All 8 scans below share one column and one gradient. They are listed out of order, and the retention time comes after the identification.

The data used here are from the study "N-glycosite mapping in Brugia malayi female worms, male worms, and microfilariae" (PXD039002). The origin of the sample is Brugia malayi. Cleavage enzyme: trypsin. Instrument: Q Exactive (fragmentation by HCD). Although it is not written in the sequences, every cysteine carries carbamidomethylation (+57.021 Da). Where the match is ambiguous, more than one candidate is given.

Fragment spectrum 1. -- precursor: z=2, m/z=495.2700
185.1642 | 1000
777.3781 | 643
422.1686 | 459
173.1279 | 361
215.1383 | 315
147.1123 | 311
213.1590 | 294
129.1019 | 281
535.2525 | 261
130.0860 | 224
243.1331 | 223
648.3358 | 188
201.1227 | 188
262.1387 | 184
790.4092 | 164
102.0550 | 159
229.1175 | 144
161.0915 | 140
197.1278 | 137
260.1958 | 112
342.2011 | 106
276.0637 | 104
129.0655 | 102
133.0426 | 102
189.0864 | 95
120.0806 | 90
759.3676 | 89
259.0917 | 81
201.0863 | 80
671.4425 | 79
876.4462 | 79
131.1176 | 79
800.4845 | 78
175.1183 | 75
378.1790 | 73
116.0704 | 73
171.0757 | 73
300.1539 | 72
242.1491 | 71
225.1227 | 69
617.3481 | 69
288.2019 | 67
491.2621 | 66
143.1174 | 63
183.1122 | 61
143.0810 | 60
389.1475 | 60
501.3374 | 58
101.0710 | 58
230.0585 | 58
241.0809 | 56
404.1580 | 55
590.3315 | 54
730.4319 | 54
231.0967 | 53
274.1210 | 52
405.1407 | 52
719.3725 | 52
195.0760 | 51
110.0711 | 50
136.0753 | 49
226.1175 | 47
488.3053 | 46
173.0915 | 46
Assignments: 102.06 [imm(E)]; 129.10 [y1-H2O+]; 130.09 [y1-NH3+]; 133.04 [imm(C(cam))]; 147.11 [y1+]; 185.16 [a2+]; 201.12 [internal-VE-CO]; 213.16 [b2+]; 215.14 [internal-EI-CO]; 225.12 [internal-EI-H2O]; 229.12 [internal-VE]; 243.13 [internal-EI]; 262.14 [y2+]; 274.12 [internal-IC]; 276.06 [internal-CD]; 342.20 [b3+]; 389.15 [internal-ICD]; 404.16 [y3-H2O+]; 405.14 [y3-NH3+]; 422.17 [y3+]; 535.25 [y4+]; 648.34 [y5+]; 759.37 [y6-H2O+]; 777.38 [y6+]; 876.45 [y7+]
Rank 1: LVEIICDK
Match confidence: secure, 99%
Alternative assignments: none
RT (min): 48.6

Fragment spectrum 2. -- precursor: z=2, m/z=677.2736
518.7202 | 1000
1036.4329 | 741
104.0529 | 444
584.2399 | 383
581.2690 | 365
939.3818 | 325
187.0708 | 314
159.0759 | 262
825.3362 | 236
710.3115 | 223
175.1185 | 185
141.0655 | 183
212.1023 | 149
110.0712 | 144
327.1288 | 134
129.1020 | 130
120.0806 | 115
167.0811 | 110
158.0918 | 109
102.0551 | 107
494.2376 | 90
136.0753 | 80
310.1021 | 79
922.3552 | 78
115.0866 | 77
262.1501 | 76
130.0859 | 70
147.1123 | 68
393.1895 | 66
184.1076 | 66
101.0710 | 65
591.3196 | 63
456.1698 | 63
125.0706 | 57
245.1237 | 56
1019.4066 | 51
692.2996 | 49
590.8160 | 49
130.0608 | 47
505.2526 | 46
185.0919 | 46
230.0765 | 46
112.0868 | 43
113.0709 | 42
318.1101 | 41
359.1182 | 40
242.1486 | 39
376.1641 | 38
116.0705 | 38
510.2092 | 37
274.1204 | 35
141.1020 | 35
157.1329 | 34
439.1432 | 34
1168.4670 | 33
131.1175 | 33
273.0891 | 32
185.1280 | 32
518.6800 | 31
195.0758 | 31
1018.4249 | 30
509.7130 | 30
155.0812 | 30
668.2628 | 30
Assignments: 102.06 [imm(E)]; 104.05 [imm(M)]; 112.09 [imm(R-NH3)]; 158.09 [y1-NH3+]; 159.08 [a2+]; 175.12 [y1+]; 184.11 [internal-PN-CO]; 187.07 [b2+]; 212.10 [internal-PN]; 230.08 [internal-ND]; 245.12 [y2-NH3+]; 262.15 [y2+]; 318.11 [b3+]; 327.13 [internal-PND]; 359.12 [internal-NDE]; 376.16 [y3-NH3+]; 393.19 [y3+]; 456.17 [internal-PNDE]; 494.24 [y4+]; 509.71 [y9-H2O++]; 510.21 [y9-NH3++]; 518.72 [y9++]; 581.27 [y5+]; 584.24 [y10++]; 668.26 [precursor-H2O++]; 692.30 [y6-H2O+]; 710.31 [y6+]; 825.34 [y7+]; 922.36 [y8-NH3+]; 939.38 [y8+]; 1018.42 [y9-H2O+]; 1019.41 [y9-NH3+]; 1036.43 [y9+]
Rank 1: GEMPNDESTMSR
Match confidence: secure, 99%
Alternative assignments: none
RT (min): 31.0

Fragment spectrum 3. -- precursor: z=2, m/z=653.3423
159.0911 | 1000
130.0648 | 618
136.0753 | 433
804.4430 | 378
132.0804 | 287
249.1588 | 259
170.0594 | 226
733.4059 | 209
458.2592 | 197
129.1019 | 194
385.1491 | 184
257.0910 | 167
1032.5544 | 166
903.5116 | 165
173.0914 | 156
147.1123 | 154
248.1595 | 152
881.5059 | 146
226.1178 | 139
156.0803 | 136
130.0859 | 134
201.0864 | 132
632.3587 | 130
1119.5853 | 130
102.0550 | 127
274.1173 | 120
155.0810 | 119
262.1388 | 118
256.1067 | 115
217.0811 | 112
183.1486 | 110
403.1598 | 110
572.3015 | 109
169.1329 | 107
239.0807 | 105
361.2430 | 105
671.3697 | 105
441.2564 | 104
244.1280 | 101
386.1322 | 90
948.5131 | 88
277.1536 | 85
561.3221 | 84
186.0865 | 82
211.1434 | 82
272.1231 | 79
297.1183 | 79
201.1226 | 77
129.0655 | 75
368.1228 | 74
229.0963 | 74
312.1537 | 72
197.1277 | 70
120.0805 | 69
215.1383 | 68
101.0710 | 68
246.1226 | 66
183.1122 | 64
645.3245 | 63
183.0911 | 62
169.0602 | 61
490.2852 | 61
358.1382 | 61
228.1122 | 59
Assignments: 102.06 [imm(E)]; 129.10 [y1-H2O+]; 130.09 [y1-NH3+]; 147.11 [y1+]; 159.09 [imm(W)]; 226.12 [internal-ATA-H2O]; 244.13 [internal-ATA]; 246.12 [a2+]; 248.16 [y2+]; 256.11 [b2-H2O+]; 272.12 [internal-AAE]; 274.12 [b2+]; 361.24 [y3+]; 385.15 [b3-H2O+]; 403.16 [b3+]; 490.29 [y4+]; 561.32 [y5+]; 632.36 [y6+]; 733.41 [y7+]; 804.44 [y8+]; 903.51 [y9+]; 1032.55 [y10+]; 1119.59 [y11+]
Rank 1: WSEVATAAELTK
Match confidence: probable, 90%
Alternative assignments: none
Looks chimeric with: YIEGQQENDPLVNPVDK, 3+, precursor 653.32. Ions: 262.14 [y2+]; 277.15 [b2+]; 458.26 [y4+]; 572.30 [y5+]; 671.37 [y6+]; 881.51 [y8+]
RT (min): 61.7

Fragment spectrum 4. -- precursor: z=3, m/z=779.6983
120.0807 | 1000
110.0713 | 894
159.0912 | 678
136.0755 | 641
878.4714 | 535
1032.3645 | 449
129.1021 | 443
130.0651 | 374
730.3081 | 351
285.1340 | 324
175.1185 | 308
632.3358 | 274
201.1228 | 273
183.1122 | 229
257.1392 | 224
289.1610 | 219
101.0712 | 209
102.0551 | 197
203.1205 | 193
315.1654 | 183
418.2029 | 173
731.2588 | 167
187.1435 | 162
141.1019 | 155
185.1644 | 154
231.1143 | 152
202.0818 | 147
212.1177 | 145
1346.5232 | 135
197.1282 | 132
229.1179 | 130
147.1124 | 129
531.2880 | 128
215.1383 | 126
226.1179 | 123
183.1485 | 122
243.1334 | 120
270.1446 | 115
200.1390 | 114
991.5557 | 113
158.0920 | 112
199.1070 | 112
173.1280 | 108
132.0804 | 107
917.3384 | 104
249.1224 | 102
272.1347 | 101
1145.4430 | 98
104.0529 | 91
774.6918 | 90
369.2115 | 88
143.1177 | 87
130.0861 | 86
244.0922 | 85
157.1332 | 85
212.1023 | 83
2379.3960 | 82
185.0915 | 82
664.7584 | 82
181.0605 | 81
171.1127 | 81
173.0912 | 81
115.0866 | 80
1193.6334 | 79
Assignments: 102.06 [imm(E)]; 110.07 [imm(H)]; 120.08 [imm(F)]; 158.09 [y1-NH3+]; 159.09 [imm(W)]; 173.13 [internal-IS-CO]; 175.12 [y1+]; 183.11 [internal-IS-H2O]; 187.14 [internal-TL-CO]; 197.13 [internal-TL-H2O]; 201.12 [internal-IS]; 202.08 [internal-SN]; 215.14 [internal-TL]; 229.12 [internal-DI]; 231.11 [internal-FT-H2O]; 243.13 [internal-LE]; 244.09 [internal-EN]; 249.12 [internal-FT]; 257.14 [a2+]; 272.13 [y2-NH3+]; 285.13 [b2+]; 289.16 [y2+]; 315.17 [internal-ISN]; 418.20 [y3+]; 531.29 [y4+]; 632.34 [y5+]; 664.76 [b11-H2O++]; 730.31 [b12++]; 731.26 [b6+]; 878.47 [y7+]; 917.34 [b7+]; 991.56 [y8+]; 1032.36 [b8+]; 1145.44 [b9+]; 1346.52 [b11+]
Rank 1: HFSDEDWDISNLVFTLENR
Match confidence: secure, 99%
Alternative assignments: none
RT (min): 150.6

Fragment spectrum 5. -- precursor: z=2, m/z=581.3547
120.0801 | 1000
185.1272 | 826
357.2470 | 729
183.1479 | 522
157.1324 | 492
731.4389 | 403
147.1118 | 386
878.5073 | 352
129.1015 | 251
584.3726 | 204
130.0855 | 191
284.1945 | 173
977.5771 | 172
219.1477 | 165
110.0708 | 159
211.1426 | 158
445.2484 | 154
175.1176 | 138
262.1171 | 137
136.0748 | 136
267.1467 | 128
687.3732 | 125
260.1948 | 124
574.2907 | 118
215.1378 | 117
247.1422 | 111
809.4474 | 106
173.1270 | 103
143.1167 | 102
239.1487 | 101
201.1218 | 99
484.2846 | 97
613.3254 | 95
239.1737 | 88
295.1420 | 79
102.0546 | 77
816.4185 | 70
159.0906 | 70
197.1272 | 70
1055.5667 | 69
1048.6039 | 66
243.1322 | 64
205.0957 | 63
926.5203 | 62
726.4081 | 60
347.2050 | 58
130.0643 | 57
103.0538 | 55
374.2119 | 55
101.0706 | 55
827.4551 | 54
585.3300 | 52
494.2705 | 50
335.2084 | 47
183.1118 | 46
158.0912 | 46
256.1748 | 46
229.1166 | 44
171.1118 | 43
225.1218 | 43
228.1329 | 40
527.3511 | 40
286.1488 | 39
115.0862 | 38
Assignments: 120.08 [imm(F)]; 129.10 [y1-H2O+]; 130.09 [y1-NH3+]; 143.12 [internal-AV-CO]; 147.11 [y1+]; 157.13 [a2+]; 171.11 [internal-AV]; 183.15 [internal-IP-CO]; 185.13 [b2+]; 205.10 [internal-FG]; 211.14 [internal-IP]; 219.15 [internal-VF-CO]; 228.13 [internal-GGI]; 247.14 [internal-VF]; 260.19 [y2+]; 262.12 [internal-FGG]; 267.15 [internal-FF-CO]; 284.19 [b3+]; 295.14 [internal-FF]; 357.25 [y3+]; 527.35 [y5+]; 584.37 [y6+]; 731.44 [y7+]; 878.51 [y8+]; 977.58 [y9+]; 1048.60 [y10+]
Rank 1: IAVFFGGIPIK
Match confidence: secure, 99%
Alternative assignments: none
RT (min): 113.0

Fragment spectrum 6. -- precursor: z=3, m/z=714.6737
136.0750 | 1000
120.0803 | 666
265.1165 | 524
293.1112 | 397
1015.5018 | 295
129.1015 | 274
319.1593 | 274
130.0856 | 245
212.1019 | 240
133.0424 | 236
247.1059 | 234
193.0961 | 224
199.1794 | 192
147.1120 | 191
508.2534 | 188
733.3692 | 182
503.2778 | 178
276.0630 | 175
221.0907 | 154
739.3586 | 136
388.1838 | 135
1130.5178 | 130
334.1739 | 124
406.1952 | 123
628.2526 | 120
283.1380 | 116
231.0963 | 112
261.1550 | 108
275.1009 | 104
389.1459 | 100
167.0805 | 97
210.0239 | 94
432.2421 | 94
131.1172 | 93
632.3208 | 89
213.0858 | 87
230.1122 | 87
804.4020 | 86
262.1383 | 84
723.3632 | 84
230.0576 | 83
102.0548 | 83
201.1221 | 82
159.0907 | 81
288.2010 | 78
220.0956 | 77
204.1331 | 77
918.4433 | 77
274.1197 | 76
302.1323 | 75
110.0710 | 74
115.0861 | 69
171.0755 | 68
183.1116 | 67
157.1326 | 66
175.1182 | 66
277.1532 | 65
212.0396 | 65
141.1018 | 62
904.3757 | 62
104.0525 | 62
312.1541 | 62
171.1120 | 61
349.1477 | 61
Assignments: 102.05 [a1+]; 129.10 [y1-H2O+]; 130.09 [y1-NH3+]; 133.04 [imm(C(cam))]; 136.08 [imm(Y)]; 147.11 [y1+]; 171.11 [internal-IG]; 193.10 [internal-GY-CO]; 212.10 [internal-PN]; 213.09 [internal-DP]; 221.09 [internal-GY]; 231.10 [internal-TE]; 262.14 [y2+]; 265.12 [a2+]; 274.12 [internal-LC]; 275.10 [b2-H2O+]; 276.06 [internal-CD]; 277.15 [internal-YL]; 283.14 [internal-PNA]; 293.11 [b2+]; 302.13 [y3-NH3+]; 319.16 [y3+]; 334.17 [internal-IGY]; 388.18 [b3-H2O+]; 389.15 [internal-LCD]; 406.20 [b3+]; 432.24 [y4+]; 503.28 [y5+]; 508.25 [y10++]; 632.32 [y6+]; 733.37 [y7+]; 739.36 [b6+]; 804.40 [y8+]; 918.44 [y9+]; 1015.50 [y10+]; 1130.52 [y11+]
Rank 1: EYLIGYLCDPNATEAIGDK
Match confidence: secure, 99%
Alternative assignments: none
RT (min): 97.2

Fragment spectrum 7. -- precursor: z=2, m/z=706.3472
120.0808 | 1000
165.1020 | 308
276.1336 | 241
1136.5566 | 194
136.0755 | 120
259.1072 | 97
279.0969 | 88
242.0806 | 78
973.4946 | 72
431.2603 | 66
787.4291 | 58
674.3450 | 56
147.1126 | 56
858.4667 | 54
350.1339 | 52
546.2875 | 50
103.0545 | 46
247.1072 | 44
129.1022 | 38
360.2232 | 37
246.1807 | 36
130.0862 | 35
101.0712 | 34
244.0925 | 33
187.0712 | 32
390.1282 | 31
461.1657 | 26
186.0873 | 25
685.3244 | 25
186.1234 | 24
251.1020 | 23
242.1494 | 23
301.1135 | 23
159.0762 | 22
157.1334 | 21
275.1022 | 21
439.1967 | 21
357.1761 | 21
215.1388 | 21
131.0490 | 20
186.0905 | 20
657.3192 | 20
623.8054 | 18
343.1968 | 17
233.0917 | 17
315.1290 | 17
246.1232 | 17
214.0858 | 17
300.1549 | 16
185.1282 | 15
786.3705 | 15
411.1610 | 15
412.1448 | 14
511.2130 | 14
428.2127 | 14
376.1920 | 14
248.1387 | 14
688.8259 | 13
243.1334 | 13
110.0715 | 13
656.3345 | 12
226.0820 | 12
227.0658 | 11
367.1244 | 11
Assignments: 101.07 [imm(Q)]; 120.08 [imm(F)]; 129.10 [y1-H2O+]; 130.09 [y1-NH3+]; 136.08 [imm(Y)]; 147.11 [y1+]; 157.13 [internal-AL-CO]; 159.08 [internal-DA-CO]; 185.13 [internal-AL]; 186.09 [internal-AN]; 187.07 [internal-DA]; 242.15 [internal-LQ]; 244.09 [internal-QD]; 246.18 [y2+]; 248.14 [a2+]; 251.10 [internal-YD-CO]; 259.11 [b2-NH3+]; 276.13 [b2+]; 279.10 [internal-YD]; 300.15 [internal-DAL]; 301.11 [internal-DAN]; 315.13 [internal-QDA]; 343.20 [y3-NH3+]; 350.13 [internal-YDA]; 357.18 [internal-LQD]; 360.22 [y3+]; 428.21 [internal-DALQ]; 431.26 [y4+]; 439.20 [b3+]; 546.29 [y5+]; 623.81 [y11-H2O++]; 656.33 [y6-H2O+]; 657.32 [y6-NH3+]; 674.35 [y6+]; 787.43 [y7+]; 858.47 [y8+]; 973.49 [y9+]; 1136.56 [y10+]
Rank 1: FQYDALQDANVK
Match confidence: secure, 99%
Alternative assignments: none
RT (min): 60.3

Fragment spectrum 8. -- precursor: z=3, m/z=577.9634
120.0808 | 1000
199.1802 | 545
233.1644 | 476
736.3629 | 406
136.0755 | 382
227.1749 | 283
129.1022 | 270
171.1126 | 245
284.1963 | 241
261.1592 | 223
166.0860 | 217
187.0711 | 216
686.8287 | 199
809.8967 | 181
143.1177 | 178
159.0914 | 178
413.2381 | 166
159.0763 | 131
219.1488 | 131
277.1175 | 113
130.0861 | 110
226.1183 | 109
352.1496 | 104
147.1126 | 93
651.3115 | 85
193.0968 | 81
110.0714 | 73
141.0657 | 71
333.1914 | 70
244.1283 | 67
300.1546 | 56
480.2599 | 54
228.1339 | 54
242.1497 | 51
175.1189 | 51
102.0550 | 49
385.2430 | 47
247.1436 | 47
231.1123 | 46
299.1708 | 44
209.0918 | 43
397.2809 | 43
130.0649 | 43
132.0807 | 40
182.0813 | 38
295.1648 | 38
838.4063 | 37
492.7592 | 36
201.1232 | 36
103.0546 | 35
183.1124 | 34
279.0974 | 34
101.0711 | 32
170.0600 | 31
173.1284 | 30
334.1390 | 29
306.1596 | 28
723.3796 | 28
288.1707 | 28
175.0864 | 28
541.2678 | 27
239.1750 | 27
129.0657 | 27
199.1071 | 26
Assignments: 101.07 [internal-AG-CO]; 120.08 [imm(F)]; 129.07 [internal-AG]; 129.10 [y1-H2O+]; 130.09 [y1-NH3+]; 136.08 [imm(Y)]; 143.12 [internal-VA-CO]; 147.11 [y1+]; 159.09 [imm(W)]; 171.11 [internal-VA]; 219.15 [internal-FV-CO]; 228.13 [internal-VAG]; 233.16 [a2+]; 244.13 [internal-DK]; 247.14 [internal-FV]; 261.16 [b2+]; 279.10 [internal-YD]; 333.19 [y2+]; 480.26 [y3+]; 541.27 [y8++]; 651.31 [y10++]; 686.83 [y11++]; 723.38 [y5+]; 736.36 [y12++]; 809.90 [y13++]; 838.41 [y6+]
Rank 1: IFVAGYDKDKDFWK
Match confidence: secure, 99%
Alternative assignments: none
RT (min): 65.3